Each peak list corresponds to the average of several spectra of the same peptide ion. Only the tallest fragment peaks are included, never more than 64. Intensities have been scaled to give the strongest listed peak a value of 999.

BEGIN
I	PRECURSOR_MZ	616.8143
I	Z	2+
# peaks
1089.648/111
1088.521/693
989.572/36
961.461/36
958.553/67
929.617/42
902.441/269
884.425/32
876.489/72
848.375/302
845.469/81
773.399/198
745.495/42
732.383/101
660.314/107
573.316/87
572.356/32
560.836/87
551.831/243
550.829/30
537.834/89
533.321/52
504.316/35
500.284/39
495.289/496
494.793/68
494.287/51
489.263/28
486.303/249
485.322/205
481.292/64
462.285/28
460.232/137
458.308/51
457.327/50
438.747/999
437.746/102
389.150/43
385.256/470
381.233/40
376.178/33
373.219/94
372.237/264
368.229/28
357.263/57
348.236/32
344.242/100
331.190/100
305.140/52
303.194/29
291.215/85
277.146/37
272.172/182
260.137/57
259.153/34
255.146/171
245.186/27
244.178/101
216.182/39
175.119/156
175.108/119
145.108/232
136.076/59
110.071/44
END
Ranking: {"(itraq4)-WELC(cam)DIPR": "secure, 99%"}
Calculated mass: 1231.6141 Da | Share of listed intensity explained: 32% | Bonds covered: 7 of 7
Peak labels:
mz,ion
145.11,intact tag
175.12,y1
255.15,y2-NH3
272.17,y2
303.19,a1
331.19,b1
368.23,y3-NH3
385.26,y3
389.15,LC(cam)D internal
460.23,b2
500.28,y4
573.32,b3
660.31,y5
773.40,y6
848.38,b5
884.43,y7-H2O
902.44,y7
961.46,b6

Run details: organism=Plasmodium falciparum. The fragmentation method was HCD.